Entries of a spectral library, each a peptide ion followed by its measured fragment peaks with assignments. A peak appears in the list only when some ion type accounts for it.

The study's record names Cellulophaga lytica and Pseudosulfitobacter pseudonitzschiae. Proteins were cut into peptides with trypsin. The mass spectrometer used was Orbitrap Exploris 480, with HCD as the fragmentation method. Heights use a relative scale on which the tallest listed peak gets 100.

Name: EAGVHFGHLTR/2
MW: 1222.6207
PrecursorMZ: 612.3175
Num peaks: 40
110.071 33 imm. H
173.092 6 a2+
175.119 16 y1+
183.076 8 b2-H2O+
201.087 4 b2+
240.098 3 b3-H2O+
257.139 4 int. HF-CO
258.109 16 b3+
276.169 7 y2+
285.134 6 int. HF
294.156 4 int. GVH
329.182 8 a4+
357.175 3 b4+
389.251 7 y3+
425.228 2 y7-H2O++
434.233 73 y7++
466.241 9 a5+
476.225 16 b5-H2O+
483.767 7 y8++
494.236 16 b5+
512.278 22 y9++
526.310 10 y4+
547.797 18 y10++
583.331 62 y5+
603.312 100 p-H2O++
623.294 5 b6-H2O+
641.305 7 b6+
680.316 2 b7-H2O+
698.330 3 b7+
713.377 4 y6-NH3+
730.400 89 y6+
817.374 4 b8-H2O+
835.383 4 b8+
850.435 4 y7-NH3+
867.460 73 y7+
948.476 3 b9+
966.529 3 y8+
1023.549 10 y9+
1031.502 3 b10-H2O+
1049.518 2 b10+
Certainty: confident

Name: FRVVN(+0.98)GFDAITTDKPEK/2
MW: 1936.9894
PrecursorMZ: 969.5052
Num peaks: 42
129.102 24 y1-H2O+
147.113 5 y1+
227.102 8 int. PE
244.129 7 int. DK
258.145 2 y2-H2O+
276.155 2 y2+
287.149 5 b2-NH3+
304.176 3 b2+
345.177 3 int. TDK
355.199 7 y3-H2O+
373.208 84 y3+
386.217 2 b3-NH3+
446.224 5 int. TTDK
474.318 4 a4+
483.294 4 y4-H2O+
501.303 49 y4+
502.313 24 b4+
504.248 3 b9++
616.332 6 y5+
617.341 100 b5+
717.381 6 y6+
783.397 3 b14++
818.427 13 y7+
821.422 3 b7+
831.932 8 b15++
896.453 18 b16++
931.505 3 y8+
936.459 30 b8+
960.498 48 p-H2O++
1002.549 16 y9+
1007.498 9 b9+
1092.578 4 a10+
1120.579 24 b10+
1203.615 3 b11-H2O+
1221.632 10 b11+
1303.649 3 y12-H2O+
1304.664 4 b12-H2O+
1321.664 48 y12+
1419.687 3 b13-H2O+
1436.708 12 y13+
1437.701 59 b13+
1565.797 41 b14+
Certainty: confident

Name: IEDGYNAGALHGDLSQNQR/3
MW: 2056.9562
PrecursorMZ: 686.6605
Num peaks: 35
102.055 5 imm. E
110.071 9 imm. H
136.076 16 imm. Y
175.119 6 y1+
215.139 76 a2+
243.134 43 b2+
302.099 3 int. EDG
336.118 4 int. DGY
358.161 8 b3+
417.221 5 y3+
450.162 3 int. DGYN
527.755 22 y9++
545.280 5 y4+
584.298 7 y10++
619.820 6 y11++
632.313 10 y5+
648.327 26 y12++
683.846 22 y13++
732.354 10 y14-NH3++
740.868 37 y14++
822.400 11 y15++
850.911 40 y16++
860.423 10 y7+
891.393 4 b9+
899.412 17 y17-H2O++
908.425 100 y17++
917.445 62 y8+
963.941 17 y18-H2O++
964.439 24 y18-NH3++
972.945 46 y18++
1054.504 53 y9+
1167.588 20 y10+
1238.635 6 y11+
1295.642 16 y12+
1366.691 6 y13+
Certainty: confident